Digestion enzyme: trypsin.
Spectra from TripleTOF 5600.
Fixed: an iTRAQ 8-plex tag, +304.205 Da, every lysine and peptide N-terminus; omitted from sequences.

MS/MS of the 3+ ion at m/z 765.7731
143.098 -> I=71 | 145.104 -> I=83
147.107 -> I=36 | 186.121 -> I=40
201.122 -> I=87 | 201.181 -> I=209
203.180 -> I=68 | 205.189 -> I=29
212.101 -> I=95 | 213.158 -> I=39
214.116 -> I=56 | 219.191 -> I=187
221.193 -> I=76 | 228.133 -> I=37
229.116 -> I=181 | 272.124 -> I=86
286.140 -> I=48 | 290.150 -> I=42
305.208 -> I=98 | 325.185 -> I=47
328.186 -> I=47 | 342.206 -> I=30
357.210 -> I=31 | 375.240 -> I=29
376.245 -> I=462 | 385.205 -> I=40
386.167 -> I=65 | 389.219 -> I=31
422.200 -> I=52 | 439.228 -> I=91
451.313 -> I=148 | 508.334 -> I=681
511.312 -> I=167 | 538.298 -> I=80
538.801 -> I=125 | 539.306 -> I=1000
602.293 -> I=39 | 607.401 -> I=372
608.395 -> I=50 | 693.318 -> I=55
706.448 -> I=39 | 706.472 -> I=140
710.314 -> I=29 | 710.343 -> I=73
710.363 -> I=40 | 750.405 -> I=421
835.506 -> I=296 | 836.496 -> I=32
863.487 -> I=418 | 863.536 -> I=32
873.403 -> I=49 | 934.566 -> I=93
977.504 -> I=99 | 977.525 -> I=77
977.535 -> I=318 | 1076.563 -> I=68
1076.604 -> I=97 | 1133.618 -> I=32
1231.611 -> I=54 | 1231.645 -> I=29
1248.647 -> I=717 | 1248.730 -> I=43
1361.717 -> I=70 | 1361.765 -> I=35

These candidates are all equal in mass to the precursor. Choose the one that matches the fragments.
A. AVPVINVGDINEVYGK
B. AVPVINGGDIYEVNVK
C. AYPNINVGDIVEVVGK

The peptide is AYPNINVGDIVEVVGK (C).

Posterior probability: 0.99
Assignments:
mz,ion
186.121,int(NV-CO)
201.122,int(DI-CO)
212.101,int(PN)
213.158,int(IV)
214.116,int(NV)
228.133,int(NI)
229.116,int(DI)
272.124,int(VGD)
286.140,int(GDI)
305.208,cleaved tag
325.185,int(PNI)
328.186,int(DIV)
376.245,b1
385.205,int(VGDI)
439.228,int(PNIN)
451.313,y1
508.334,y2
511.312,a2
539.306,b2
607.401,y3
706.472,y4
750.405,b4
835.506,y5
863.487,b5
934.566,y6
977.535,b6
1076.604,b7
1133.618,b8
1231.611,b9-NH3
1248.647,b9
1361.717,b10